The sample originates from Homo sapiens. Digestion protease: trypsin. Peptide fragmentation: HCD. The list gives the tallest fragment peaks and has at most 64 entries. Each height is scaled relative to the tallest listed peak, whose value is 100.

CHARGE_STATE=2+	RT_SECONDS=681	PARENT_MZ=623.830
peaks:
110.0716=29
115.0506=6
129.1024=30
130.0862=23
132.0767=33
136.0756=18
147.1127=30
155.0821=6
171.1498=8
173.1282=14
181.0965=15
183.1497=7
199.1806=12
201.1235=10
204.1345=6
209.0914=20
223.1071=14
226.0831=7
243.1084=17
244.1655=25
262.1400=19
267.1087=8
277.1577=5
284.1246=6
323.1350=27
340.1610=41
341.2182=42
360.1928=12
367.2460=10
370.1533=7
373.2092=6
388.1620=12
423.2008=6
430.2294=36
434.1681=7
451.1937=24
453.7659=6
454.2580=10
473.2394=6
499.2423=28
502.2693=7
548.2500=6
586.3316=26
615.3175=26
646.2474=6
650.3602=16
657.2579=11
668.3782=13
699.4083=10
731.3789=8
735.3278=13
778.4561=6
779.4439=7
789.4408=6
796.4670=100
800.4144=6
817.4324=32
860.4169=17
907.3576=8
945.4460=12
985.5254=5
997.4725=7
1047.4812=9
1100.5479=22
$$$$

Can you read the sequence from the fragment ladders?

The 2+ precursor ion, m/z 623.830, has neutral mass 1245.645 Da.

y ions, from the C-terminus, starting at water plus a proton (19.018):
y1 147.1127: +128.0949 = K
y2 262.1400: +115.0273 = D
y4 430.2294: +168.0894 = a gap consistent with A + P
y5 586.3316: +156.1022 = R
y6 699.4083: +113.0767 = L/I
y7 796.4670: +97.0587 = P
From the last y ion to the intact peptide (MH+): 450.19 = residues not identified by this step

We read the b series from the N-terminus, starting from a proton (1.007):
b2 209.0914: +208.0841 = a gap consistent with A + H
b3 323.1350: +114.0436 = N
b4 451.1937: +128.0587 = Q
b5 548.2500: +97.0563 = P
b7 817.4324: +269.1824 = a gap consistent with L/I + R
b9 985.5254: +168.0930 = a gap consistent with A + P
b10 1100.5479: +115.0225 = D
From the final b ion to the full peptide (MH+, water subtracted): 128.09 = K

Sequence with mass gaps: {208.0841}NQPLR{168.0930}DK. Any L could be I.

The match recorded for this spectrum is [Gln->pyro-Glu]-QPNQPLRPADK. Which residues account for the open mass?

208.0841 = [Gln->pyro-Glu]-QP (calculated 208.085)
168.0930 = PA (calculated 168.090)
The whole peptide comes to 1245.647 Da, against 1245.645 measured.

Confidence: 99%
Marked peaks: 129.1024 -> y1-H2O+, 130.0862 -> y1-NH3+, 147.1127 -> y1+, 181.0965 -> a2+, 209.0914 -> b2+, 243.1084 -> int. NQ, 262.1400 -> y2+, 284.1246 -> int. PAD, 323.1350 -> b3+, 340.1610 -> int. PNQ, 367.2460 -> int. PLR, 423.2008 -> a4+, 430.2294 -> y4+, 434.1681 -> b4-NH3+, 451.1937 -> b4+, 453.7659 -> y8-H2O++, 454.2580 -> y8-NH3++, 548.2500 -> b5+, 586.3316 -> y5+, 615.3175 -> parent-NH3++, 650.3602 -> int. PLRPAD, 699.4083 -> y6+, 778.4561 -> y7-H2O+, 779.4439 -> y7-NH3+, 789.4408 -> a7+, 796.4670 -> y7+, 817.4324 -> b7+, 985.5254 -> b9+, 1100.5479 -> b10+